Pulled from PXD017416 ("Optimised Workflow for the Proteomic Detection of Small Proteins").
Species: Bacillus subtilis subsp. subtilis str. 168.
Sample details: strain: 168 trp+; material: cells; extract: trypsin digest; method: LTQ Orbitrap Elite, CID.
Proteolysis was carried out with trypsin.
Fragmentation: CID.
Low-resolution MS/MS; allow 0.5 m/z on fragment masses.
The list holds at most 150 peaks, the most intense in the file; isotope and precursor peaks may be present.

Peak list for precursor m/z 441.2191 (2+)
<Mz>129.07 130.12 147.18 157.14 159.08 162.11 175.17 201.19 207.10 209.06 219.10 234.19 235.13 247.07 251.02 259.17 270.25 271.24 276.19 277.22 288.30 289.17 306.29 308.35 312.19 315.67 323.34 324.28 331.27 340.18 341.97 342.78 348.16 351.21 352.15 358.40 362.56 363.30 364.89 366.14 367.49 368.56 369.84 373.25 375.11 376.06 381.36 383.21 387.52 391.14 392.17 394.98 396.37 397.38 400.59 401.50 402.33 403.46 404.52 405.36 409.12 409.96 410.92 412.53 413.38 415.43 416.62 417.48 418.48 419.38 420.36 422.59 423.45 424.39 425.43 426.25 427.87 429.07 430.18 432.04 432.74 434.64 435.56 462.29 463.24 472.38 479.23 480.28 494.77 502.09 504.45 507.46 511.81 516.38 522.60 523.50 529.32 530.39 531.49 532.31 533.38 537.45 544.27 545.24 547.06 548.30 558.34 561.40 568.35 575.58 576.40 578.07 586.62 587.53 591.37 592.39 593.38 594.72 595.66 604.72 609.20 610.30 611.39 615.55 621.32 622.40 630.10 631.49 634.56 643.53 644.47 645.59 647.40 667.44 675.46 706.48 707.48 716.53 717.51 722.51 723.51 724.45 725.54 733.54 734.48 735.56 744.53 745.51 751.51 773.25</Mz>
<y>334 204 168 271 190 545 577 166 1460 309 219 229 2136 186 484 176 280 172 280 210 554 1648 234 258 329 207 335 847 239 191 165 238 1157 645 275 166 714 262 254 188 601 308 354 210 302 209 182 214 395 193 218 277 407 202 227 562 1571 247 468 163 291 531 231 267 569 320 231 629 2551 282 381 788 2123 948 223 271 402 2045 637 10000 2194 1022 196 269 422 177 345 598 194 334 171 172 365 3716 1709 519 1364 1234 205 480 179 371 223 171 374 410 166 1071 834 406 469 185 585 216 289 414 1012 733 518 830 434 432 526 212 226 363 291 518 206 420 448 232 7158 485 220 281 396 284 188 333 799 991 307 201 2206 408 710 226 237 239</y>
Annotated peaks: 175.17: y1 +R, 289.17: y2 +N, 402.33: y3 +I, 516.38: y4 +N, 647.40: y5 +M, 324.28: y5 2+, 734.48: y6 +S, 235.13: b2 +FS, 480.28: b4 +MN, 593.38: b5 +I, 707.48: b6 +N, 348.16: b3-H2O, 462.29: b4-H2O, 463.24: b4-NH3, 207.10: a2, 432.04: p-H2O 2+, 403.46: y3 isotope, 735.56: y6 isotope
Rank 1: FSMNINR [0.99]
Modified residues: none; Elemental formula: C37H60N12O11S; Calculated mass: 880.4225 Da; Mass error: +1.3 ppm; Intensity explained: 38%; Taxon: Bacillus subtilis; Neutral mass: 880.424 Da